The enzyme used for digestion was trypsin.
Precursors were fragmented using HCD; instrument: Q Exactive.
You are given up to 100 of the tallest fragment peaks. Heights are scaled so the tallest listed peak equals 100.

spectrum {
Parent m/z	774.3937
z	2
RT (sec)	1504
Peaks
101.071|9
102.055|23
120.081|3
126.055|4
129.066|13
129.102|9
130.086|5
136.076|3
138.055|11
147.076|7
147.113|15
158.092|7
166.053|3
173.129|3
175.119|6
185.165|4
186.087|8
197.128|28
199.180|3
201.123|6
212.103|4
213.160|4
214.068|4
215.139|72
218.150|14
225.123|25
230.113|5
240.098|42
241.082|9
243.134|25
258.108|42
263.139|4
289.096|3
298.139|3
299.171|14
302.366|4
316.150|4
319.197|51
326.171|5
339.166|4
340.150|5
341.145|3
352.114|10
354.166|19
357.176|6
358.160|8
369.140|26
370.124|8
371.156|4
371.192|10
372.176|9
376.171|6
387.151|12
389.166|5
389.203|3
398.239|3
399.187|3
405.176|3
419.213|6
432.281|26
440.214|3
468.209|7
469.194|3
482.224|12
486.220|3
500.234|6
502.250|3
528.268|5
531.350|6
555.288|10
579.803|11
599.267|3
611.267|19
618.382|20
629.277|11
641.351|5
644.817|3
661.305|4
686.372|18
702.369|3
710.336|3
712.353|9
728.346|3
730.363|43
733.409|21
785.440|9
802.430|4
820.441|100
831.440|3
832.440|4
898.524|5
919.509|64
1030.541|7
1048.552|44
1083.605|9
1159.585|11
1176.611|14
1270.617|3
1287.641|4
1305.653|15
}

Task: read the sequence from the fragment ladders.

With a charge of 2+, the precursor at m/z 774.3937 amounts to 1546.773 Da as a neutral molecule.

y series, read from the C-terminus, starting from water plus a proton (19.018):
y1 147.113: +128.095 = K
y2 218.150: +71.037 = A
y3 319.197: +101.047 = T
y4 432.281: +113.084 = L/I
y5 531.350: +99.069 = V
y6 618.382: +87.032 = S
y7 733.409: +115.027 = D
y8 820.441: +87.032 = S
y9 919.509: +99.068 = V
y10 1048.552: +129.043 = E
y11 1176.611: +128.059 = Q
y12 1305.653: +129.042 = E
Step from the final y ion to the whole peptide (MH+): 242.13 = a gap that could be E + L/I, or K + N

From a start of one proton (1.007), the b ions read from the N-terminal end:
b2 243.134: +242.127 = a gap that could be E + L/I, or K + N
b3 372.176: +129.042 = E
b4 500.234: +128.058 = Q
b5 629.277: +129.043 = E
b6 728.346: +99.069 = V

Partial sequence: [242.127 Da]EQEVSDSVLTAK. I and L are not distinguished.

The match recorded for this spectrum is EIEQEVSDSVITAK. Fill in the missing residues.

242.127: EI, 242.127 by calculation
Total: 1546.773 Da calculated, 1546.773 Da from the precursor.

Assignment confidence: almost certain, 99%
Labelled peaks: {"101.07": "imm Q", "102.06": "a1", "129.10": "y1-H2O", "130.09": "y1-NH3", "147.11": "y1", "185.17": "int(VI-CO)", "201.12": "y2-NH3", "213.16": "int(VI)", "215.14": "a2", "218.15": "y2", "225.12": "b2-H2O", "230.11": "int(EQ-CO)", "240.10": "int(EQ-H2O)", "243.13": "b2", "258.11": "int(EQ)", "298.14": "int(EVS-H2O)", "316.15": "int(EVS)", "319.20": "y3", "339.17": "int(QEV-H2O)", "354.17": "b3-H2O", "357.18": "int(QEV)", "369.14": "int(EQE-H2O)", "371.19": "int(IEQ)", "372.18": "b3", "387.15": "int(EQE)", "389.17": "int(VSDS)", "432.28": "y4", "482.22": "b4-H2O", "486.22": "int(EQEV)", "500.23": "b4", "531.35": "y5", "579.80": "y11-H2O^2+", "611.27": "b5-H2O", "618.38": "y6", "629.28": "b5", "644.82": "y12-NH3^2+", "710.34": "b6-H2O", "728.35": "b6", "733.41": "y7", "802.43": "y8-H2O", "820.44": "y8", "919.51": "y9", "1030.54": "y10-H2O", "1048.55": "y10", "1159.59": "y11-NH3", "1176.61": "y11", "1287.64": "y12-H2O", "1305.65": "y12"}